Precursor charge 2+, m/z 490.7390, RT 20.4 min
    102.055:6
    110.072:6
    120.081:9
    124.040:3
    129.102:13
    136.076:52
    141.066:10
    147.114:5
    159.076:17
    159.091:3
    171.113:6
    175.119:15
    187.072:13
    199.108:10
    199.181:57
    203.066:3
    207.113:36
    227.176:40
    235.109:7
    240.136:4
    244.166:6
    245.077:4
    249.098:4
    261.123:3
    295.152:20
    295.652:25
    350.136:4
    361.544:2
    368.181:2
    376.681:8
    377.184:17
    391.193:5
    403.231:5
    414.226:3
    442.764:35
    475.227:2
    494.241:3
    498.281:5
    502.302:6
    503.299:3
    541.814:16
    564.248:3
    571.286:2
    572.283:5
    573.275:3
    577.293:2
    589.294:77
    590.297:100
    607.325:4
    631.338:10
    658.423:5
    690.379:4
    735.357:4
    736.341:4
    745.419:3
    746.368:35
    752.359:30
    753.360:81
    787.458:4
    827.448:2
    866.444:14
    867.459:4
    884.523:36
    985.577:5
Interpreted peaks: 175.119 y_1, 403.231 y_3, 502.302 y_4, 631.338 y_5, 746.368 y_6, 235.109 b_2, 350.136 b_3, 207.113 a_2, 102.055 immonium E, 120.081 immonium F
First choice: SFDEVVER [90%]
PTMs: none
Calculated mass: 979.4611 Da
Error: +2.4 ppm
Source protein: Amidohydrolase 3 (Celly_2288, F0RGB7)
Location: 105-112
Measured neutral mass: 979.463 Da
Stretches of unproven order: S1-F2, V6-E7

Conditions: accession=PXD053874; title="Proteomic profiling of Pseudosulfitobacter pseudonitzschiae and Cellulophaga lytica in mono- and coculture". Species listed for the study: Cellulophaga lytica and Pseudosulfitobacter pseudonitzschiae. Sample details: material: cells from agar colonies; medium: RMAR agar (1.2% agar). Proteolysis: trypsin. Data were collected with HCD fragmentation on Orbitrap Exploris 480.